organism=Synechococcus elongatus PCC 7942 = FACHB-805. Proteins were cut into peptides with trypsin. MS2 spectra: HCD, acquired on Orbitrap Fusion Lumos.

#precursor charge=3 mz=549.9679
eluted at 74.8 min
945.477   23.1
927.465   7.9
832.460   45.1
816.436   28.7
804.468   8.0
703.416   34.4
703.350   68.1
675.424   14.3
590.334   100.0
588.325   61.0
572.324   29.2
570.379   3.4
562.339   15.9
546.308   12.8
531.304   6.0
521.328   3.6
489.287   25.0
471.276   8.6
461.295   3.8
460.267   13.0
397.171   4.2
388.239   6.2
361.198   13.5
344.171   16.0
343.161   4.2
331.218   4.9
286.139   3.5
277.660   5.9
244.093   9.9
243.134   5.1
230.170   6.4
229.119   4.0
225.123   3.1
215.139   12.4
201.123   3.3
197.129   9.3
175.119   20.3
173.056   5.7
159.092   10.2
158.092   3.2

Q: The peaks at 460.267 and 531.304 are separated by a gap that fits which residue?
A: The difference is 71.037, which corresponds to alanine (A), residue mass 71.037.

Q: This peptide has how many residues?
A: 13 residues long.

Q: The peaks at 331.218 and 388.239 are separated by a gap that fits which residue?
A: The step is 57.021; glycine (G) has residue mass 57.021 and matches it.

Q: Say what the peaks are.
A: {"y(1)": 175.119, "y(2)": 361.198, "y(3)": 460.267, "y(4)": 531.304, "y(5)": 588.325, "y(6)": 703.350, "y(7)": 816.436, "y(8)": 945.477, "b(1)": 331.218, "b(2)": 388.239, "b(3)": 489.287, "b(4)": 590.334, "b(5)": 703.416, "b(6)": 832.460, "y(1)-NH3": 158.092, "y(2)-NH3": 344.171, "y(8)-H2O": 927.465, "b(3)-H2O": 471.276, "b(4)-H2O": 572.324, "a(3)": 461.295, "a(4)": 562.339, "a(5)": 675.424, "a(6)": 804.468, "internal-DG": 173.056, "internal-TI-H2O": 197.129, "internal-ID-CO": 201.123, "internal-TI": 215.139, "internal-IE-H2O": 225.123, "internal-ID": 229.119, "internal-IE": 243.134, "internal-DGA": 244.093, "internal-IDG": 286.139, "internal-DGAV": 343.161, "W immonium": 159.092, "intact tag": 230.170}

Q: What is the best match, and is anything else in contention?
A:
- (tmt)-TGTTIEIDGAVWR | very strong

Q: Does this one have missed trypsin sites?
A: The peptide contains none.

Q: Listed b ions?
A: b1, b2, b3, b4, b5 and b6.

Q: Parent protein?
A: Elongation factor P (efp, Q54760), residues 9 to 21.